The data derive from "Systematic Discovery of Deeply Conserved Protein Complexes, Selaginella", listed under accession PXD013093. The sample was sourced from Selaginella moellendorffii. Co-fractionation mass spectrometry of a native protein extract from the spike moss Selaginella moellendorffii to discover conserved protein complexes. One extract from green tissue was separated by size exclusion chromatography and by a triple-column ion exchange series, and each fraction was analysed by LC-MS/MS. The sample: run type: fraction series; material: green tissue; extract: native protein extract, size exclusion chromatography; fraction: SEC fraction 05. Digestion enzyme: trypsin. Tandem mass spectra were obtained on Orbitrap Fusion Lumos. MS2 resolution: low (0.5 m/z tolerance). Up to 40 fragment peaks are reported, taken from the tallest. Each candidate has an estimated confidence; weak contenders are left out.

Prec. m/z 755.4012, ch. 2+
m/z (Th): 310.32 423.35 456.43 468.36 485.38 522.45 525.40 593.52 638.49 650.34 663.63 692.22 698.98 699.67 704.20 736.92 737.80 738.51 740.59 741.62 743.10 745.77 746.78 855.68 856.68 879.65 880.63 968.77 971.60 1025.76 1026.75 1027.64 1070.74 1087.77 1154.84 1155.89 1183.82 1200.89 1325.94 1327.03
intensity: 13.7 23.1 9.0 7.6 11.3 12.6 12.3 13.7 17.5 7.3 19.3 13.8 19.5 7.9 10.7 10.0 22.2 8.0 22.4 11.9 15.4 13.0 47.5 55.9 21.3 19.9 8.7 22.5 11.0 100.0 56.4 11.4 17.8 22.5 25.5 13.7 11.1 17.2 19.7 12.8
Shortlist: {"LAGNEGLDFAVIYK": "99%"}
Elemental formula: C70H108N16O21; Calculated mass: 1508.7875 Da; Error: +0.2 ppm; Cleavages seen: 11 of 13; Neutral mass: 1508.788 Da; Residues the ladder does not order: G3-N4, Y13-K14
Peak identities:
* 310.32 = y2
* 423.35 = y3
* 468.36 = b5-NH3
* 485.38 = b5
* 522.45 = y4
* 525.40 = b6-NH3
* 593.52 = y5
* 638.49 = b7-NH3
* 663.63 = y12²⁺
* 698.98 = y13²⁺
* 740.59 = y6
* 741.62 = y6+i
* 746.78 = parent-H2O²⁺
* 855.68 = y7
* 856.68 = y7+i
* 968.77 = y8
* 971.60 = b10-NH3
* 1025.76 = y9
* 1026.75 = y9+i
* 1070.74 = b11-NH3
* 1087.77 = b11
* 1154.84 = y10
* 1155.89 = y10+i
* 1183.82 = b12-NH3
* 1200.89 = b12
* 1325.94 = y12
* 1327.03 = y12+i